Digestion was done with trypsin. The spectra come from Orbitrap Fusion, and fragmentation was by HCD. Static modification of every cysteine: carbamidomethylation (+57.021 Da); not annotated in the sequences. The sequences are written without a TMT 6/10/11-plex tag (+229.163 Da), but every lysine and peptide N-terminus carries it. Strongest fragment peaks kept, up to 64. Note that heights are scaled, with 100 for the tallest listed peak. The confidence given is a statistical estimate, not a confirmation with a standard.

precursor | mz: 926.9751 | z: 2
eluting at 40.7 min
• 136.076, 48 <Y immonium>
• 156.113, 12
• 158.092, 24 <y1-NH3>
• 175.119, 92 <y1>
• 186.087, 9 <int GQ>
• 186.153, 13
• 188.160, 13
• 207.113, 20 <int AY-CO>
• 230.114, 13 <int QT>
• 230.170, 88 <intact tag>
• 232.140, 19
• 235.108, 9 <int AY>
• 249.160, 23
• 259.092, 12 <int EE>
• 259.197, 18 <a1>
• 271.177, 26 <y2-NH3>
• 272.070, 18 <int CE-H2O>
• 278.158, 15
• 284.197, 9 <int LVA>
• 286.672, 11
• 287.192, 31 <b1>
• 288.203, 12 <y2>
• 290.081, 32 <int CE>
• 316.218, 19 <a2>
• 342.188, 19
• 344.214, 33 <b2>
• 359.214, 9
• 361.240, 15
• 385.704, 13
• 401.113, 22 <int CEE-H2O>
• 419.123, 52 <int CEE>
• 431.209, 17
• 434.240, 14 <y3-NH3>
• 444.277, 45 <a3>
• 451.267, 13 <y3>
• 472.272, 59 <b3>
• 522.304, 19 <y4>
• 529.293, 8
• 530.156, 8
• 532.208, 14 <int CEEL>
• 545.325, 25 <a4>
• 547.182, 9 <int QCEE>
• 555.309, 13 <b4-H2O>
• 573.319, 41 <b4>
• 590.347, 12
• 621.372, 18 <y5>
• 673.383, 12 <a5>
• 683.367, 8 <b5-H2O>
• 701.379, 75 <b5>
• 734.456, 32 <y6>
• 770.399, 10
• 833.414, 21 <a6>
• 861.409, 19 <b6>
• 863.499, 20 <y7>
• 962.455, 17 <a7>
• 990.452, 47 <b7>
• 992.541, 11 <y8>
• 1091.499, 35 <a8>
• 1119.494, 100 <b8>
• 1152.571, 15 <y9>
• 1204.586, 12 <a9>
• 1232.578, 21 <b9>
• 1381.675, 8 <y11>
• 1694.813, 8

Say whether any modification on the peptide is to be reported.
Nope.

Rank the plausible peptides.
GGQTQCEELVAYLR
P(correct): 99%
Could also be: none close

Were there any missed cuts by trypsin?
Missed cleavages: none.